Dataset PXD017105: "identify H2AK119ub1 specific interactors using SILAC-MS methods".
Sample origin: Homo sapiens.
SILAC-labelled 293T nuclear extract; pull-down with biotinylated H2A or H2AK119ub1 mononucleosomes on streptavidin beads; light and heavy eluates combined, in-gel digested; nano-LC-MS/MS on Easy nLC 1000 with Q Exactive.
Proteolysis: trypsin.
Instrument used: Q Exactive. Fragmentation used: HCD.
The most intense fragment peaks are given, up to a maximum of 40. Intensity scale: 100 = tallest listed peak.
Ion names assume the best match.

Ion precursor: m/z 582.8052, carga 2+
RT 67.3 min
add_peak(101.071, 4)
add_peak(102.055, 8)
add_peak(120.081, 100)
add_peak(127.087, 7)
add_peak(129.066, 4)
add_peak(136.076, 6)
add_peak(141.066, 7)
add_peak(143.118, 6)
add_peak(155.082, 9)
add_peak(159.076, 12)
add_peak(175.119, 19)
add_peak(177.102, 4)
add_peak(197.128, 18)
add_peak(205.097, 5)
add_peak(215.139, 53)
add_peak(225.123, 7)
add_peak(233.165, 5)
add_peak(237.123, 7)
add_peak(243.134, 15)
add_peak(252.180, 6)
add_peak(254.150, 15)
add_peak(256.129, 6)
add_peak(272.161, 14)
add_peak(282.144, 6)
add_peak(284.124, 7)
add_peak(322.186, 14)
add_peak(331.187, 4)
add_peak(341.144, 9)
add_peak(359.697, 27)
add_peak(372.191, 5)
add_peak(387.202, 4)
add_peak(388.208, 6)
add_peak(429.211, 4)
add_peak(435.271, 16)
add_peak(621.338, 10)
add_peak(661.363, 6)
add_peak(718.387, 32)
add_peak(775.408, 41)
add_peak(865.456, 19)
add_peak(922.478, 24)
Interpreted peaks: 102.06 a(1) | 120.08 immonium F | 127.09 int GP-CO | 155.08 int GP | 175.12 y(1) | 177.10 int FG-CO | 205.10 int FG | 215.14 a(2) | 225.12 b(2)-H2O | 243.13 b(2) | 256.13 int PE[Carbamidomethyl]-CO | 284.12 int PE[Carbamidomethyl] | 322.19 y(2) | 341.14 int GPE[Carbamidomethyl] | 359.70 y(5)²⁺ | 372.19 b(3)-H2O | 388.21 y(6)²⁺ | 429.21 b(4)-H2O | 435.27 y(3) | 621.34 y(4) | 718.39 y(5) | 775.41 y(6) | 922.48 y(7)
Likeliest peptide: ELFGPE[Carbamidomethyl]LFR (0.90)
Modifications: carbamidomethylation on E6; Mass error: -1.4 ppm; Share of listed intensity explained: 75%; Bonds covered: 7 of 8; Observed mass: 1163.596 Da; Order not fixed by the main ion series: E1-L2